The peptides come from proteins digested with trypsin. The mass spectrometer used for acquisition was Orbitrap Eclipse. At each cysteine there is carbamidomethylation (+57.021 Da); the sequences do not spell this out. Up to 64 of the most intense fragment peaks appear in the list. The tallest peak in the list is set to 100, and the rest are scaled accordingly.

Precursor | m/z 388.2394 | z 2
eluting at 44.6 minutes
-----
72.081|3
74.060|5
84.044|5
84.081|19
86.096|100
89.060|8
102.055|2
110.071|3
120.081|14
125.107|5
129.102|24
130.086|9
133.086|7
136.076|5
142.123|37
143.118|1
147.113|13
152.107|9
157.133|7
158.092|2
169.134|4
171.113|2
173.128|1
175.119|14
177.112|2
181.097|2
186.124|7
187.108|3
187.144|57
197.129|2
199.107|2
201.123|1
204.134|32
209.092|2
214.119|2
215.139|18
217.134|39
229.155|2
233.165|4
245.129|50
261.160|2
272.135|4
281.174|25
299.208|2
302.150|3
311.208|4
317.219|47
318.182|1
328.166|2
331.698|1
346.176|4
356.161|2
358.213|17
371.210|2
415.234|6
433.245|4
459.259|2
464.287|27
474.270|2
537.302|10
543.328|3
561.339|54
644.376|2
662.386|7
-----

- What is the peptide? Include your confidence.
  ITPFLGK [strong]

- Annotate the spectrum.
  86.096 immonium L/I | 187.144 a2 | 561.339 y5 | 245.129 PF internal | 317.219 y3 | 217.134 PF-CO internal | 204.134 y2 | 464.287 y4 | 281.174 y5++ | 129.102 y1-H2O | 84.081 immonium K-NH3 | 215.139 b2 | 358.213 PFL internal | 120.081 immonium F | 147.113 y1 | 130.086 y1-NH3 | 186.124 y2-H2O | 662.386 y6 | 415.234 PFLG internal | 74.060 immonium T | 233.165 FL-CO internal | 346.176 TPF internal | 187.108 y2-NH3 | 171.113 LG internal | 181.097 TP-H2O internal | 199.107 TP internal | 197.129 b2-H2O | 459.259 b4 | 261.160 FL internal | 299.208 y3-H2O | 328.166 TPF-H2O internal | 644.376 y6-H2O | 143.118 LG-CO internal | 318.182 FLG internal | 331.698 y6++

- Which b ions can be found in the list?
  b2 and b4.

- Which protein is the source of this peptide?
  DUF3598 domain-containing protein (KIW84_011804, A0A9D5GVJ3, Pisum sativum), residues 262 to 268; the same sequence is also encoded elsewhere (other genes: 1).